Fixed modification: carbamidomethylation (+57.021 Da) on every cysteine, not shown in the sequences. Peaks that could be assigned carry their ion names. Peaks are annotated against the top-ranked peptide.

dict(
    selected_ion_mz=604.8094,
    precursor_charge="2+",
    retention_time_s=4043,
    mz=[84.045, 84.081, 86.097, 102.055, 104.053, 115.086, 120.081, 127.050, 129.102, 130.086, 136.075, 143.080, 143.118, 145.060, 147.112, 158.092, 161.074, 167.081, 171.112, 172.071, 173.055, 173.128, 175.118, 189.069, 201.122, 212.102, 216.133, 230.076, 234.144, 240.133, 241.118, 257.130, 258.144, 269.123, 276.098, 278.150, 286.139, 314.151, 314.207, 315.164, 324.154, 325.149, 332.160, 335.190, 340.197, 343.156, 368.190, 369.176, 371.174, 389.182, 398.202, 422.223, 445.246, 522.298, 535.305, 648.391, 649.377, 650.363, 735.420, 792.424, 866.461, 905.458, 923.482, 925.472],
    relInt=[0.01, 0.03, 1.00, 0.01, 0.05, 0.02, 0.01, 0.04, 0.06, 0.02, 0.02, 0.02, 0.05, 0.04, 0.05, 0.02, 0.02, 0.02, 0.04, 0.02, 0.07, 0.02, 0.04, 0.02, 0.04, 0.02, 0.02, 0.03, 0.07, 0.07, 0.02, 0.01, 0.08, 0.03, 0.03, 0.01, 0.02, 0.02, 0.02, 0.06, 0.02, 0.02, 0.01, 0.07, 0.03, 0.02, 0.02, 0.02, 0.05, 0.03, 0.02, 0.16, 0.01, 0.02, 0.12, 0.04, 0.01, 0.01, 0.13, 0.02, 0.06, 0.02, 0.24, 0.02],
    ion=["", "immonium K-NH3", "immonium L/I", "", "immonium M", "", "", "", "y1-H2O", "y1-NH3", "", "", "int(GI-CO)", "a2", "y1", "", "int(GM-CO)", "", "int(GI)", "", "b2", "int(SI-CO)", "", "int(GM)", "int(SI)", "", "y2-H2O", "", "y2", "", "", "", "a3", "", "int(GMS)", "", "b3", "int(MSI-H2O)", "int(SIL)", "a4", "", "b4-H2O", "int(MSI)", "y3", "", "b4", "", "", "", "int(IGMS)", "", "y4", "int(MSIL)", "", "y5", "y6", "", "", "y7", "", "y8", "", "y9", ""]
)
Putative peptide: N(+0.98)GIGMSILSTSK
Conf.: very high, 98%
Next best: none close
Theoretical neutral mass: 1207.6118 Da | Precursor mass error: -6.3 ppm | Backbone bonds with an ion: 10 of 11 | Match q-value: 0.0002 | Neutral mass: 1207.604 Da

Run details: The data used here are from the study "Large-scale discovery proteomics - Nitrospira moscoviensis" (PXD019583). The sample derives from Nitrospira moscoviensis. The sample was digested using trypsin. Run on Q Exactive.